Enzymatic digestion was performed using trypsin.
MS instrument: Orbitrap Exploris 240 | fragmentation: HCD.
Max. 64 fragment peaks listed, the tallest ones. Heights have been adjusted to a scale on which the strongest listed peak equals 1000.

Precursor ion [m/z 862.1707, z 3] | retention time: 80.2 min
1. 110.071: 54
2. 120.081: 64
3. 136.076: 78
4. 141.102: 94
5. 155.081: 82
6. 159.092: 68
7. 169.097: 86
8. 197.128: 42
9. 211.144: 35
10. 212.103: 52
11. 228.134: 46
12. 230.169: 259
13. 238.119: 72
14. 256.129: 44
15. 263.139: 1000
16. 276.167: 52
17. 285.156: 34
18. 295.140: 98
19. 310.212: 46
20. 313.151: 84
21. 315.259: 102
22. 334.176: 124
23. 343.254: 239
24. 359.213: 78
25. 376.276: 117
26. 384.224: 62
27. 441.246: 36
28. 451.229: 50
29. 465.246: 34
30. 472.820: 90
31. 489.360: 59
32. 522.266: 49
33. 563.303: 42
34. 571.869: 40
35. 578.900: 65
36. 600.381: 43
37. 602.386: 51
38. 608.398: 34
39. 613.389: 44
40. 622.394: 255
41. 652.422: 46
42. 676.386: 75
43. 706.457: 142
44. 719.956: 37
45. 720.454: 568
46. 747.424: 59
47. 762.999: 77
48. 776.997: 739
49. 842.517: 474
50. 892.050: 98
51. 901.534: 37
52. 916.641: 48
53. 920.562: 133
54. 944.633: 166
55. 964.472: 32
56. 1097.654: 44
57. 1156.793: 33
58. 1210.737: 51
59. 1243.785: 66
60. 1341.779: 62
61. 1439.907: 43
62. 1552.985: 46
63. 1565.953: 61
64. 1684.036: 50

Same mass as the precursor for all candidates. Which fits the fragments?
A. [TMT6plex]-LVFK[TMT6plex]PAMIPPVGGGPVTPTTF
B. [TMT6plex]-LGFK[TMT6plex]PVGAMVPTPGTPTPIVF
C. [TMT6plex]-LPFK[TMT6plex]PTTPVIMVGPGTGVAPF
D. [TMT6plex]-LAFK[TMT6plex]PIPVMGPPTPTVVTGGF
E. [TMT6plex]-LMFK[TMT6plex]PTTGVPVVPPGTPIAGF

Answer: C, [TMT6plex]-LPFK[TMT6plex]PTTPVIMVGPGTGVAPF. Tally of matched b and y ions: 3 for A, 1 for B, 16 for C, 1 for D and 1 for E.

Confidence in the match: high
Annotated peaks: y2 at 263.14, y3 at 334.18, b1 at 343.25, b4 at 944.63, b4++ at 472.82, b6++ at 571.87, b7 at 1243.79, b7++ at 622.39, b9 at 1439.91, b9++ at 720.45, b10 at 1552.99, b10++ at 777.00, b11 at 1684.04, b11++ at 842.52, b12++ at 892.05, b13++ at 920.56, b7-H2O++ at 613.39, a1 at 315.26, a4 at 916.64, int. AP-CO at 141.10, int. GP at 155.08, int. AP at 169.10, int. PV at 197.13, int. GPG at 212.10, int. GVA at 228.13, int. PGT-H2O at 238.12, int. PGT at 256.13, int. PVI at 310.21, int. GPGT at 313.15, int. PFK[TMT6plex] at 602.39, int. PFK[TMT6plex]PTT at 901.53, imm. F at 120.08, intact tag at 230.17